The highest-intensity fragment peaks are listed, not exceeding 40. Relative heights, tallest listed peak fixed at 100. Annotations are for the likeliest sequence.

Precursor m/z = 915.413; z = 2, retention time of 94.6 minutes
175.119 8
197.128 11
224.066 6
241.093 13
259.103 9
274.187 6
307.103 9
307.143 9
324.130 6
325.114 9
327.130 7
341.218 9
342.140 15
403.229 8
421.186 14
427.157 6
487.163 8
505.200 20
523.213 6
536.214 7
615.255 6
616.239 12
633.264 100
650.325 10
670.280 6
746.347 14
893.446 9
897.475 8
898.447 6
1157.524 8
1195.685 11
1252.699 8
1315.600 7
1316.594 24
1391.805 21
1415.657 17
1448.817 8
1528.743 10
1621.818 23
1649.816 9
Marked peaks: 307.143 = y2; 421.186 = y3; 536.214 = y4; 633.264 = y5; 746.347 = y6; 259.103 = b2; 523.213 = b4; 670.280 = b5; 615.255 = y5-H2O; 616.239 = y5-NH3; 241.093 = b2-H2O; 342.140 = b3-H2O; 505.200 = b4-H2O; 327.130 = int. PDN; 487.163 = int. PDNC[Carbamidomethyl]
First choice: [Carbamidomethyl]-NSTYFVEWIPDNC[Carbamidomethyl]K
Certainty: favoured, 75%

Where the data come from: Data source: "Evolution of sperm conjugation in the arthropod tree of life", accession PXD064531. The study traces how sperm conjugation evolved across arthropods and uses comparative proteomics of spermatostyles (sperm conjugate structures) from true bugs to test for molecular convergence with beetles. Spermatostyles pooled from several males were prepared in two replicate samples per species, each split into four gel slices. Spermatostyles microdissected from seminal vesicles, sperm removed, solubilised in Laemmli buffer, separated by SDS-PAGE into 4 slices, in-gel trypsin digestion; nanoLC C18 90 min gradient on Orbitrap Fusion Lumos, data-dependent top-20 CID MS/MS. The sample was digested using trypsin. The instrument in this experiment was Orbitrap Fusion Lumos.